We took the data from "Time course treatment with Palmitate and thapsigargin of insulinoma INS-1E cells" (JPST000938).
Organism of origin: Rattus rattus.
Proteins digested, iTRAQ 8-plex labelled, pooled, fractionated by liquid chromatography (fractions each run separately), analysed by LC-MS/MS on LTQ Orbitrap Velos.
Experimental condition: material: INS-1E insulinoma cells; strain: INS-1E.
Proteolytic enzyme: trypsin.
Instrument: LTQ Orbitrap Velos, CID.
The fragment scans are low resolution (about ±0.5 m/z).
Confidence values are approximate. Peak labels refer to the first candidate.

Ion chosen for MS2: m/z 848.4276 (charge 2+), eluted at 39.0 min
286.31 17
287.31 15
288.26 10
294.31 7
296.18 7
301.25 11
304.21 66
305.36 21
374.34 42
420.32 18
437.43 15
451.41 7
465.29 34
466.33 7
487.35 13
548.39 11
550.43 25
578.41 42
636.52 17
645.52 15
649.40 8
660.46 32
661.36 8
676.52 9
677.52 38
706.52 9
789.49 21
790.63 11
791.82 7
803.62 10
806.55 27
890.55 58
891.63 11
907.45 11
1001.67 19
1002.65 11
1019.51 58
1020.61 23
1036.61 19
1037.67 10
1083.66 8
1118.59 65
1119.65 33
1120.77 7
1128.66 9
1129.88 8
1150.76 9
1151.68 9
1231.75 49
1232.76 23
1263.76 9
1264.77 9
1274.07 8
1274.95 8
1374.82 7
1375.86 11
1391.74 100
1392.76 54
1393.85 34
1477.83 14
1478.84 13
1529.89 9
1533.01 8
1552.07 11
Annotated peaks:
y2 304.21
y5 660.46
y6 789.49
y7 890.55
y8 1019.51
y9 1118.59
y10 1231.75
b1 465.29
b2 578.41
b3 677.52
b4 806.55
b5 907.45
b6 1036.61
b7 1150.76
b8 1263.76
y2-H2O 286.31
b9-H2O 1374.82
a1 437.43
a2 550.43
a3 649.40
b1 isotope 466.33
y5 isotope 661.36
y6 isotope 790.63
y7 isotope 891.63
y8 isotope 1020.61
b6 isotope 1037.67
y9 isotope 1119.65
y10 isotope 1232.76
b8 isotope 1264.77
Candidates, best first:
1) [iTRAQ8plex]-C[Carbamidomethyl]IVETENLEER: 99%
PTMs: an iTRAQ 8-plex tag on the N-terminus and carbamidomethylation on C1; Molecular formula: C63[13C]7H118N19[15N]O26S; Calculated monoisotopic mass: 1694.8452 Da; Error: -2.7 ppm; Explained intensity: 57%; Bond coverage: 9 of 10; Observed mass: 1694.841 Da; Residues whose order the peaks leave open: E10-R11